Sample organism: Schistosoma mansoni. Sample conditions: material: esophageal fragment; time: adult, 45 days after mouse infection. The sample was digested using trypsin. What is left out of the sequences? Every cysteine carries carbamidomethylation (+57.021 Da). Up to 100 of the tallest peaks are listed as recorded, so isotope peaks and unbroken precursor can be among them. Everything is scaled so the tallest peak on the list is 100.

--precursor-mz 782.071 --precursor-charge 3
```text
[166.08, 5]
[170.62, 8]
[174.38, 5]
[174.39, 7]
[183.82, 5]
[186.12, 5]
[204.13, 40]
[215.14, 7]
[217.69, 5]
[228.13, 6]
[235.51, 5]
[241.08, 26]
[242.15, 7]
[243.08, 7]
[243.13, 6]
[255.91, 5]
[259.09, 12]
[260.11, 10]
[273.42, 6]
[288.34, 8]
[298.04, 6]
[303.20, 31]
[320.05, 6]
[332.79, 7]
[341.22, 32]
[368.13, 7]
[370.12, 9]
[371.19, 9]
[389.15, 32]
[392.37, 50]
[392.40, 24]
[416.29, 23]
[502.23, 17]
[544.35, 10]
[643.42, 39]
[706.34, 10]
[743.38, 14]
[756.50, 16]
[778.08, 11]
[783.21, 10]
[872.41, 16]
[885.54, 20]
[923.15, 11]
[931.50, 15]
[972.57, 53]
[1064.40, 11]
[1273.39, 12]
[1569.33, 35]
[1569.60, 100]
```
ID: MQEILQEEEELSEIVQLVGK - 99%
Mods: none; Theoretical neutral mass: 2343.1879 Da; Share of listed intensity explained: 54%; Bonds covered: 13 of 19; Observed mass: 2343.191 Da
Labelled peaks:
  186.12 y(2)-H2O
  204.13 y(2)
  215.14 int EI-CO
  228.13 int VQ
  241.08 int EE-H2O
  242.15 int LQ
  243.08 b(2)-NH3
  243.13 int EI
  259.09 int EE
  260.11 b(2)
  303.20 y(3)
  341.22 int IVQ
  371.19 int QEI
  389.15 b(3)
  416.29 y(4)
  502.23 b(4)
  544.35 y(5)
  643.42 y(6)
  743.38 b(6)
  756.50 y(7)
  872.41 b(7)
  885.54 y(8)
  972.57 y(9)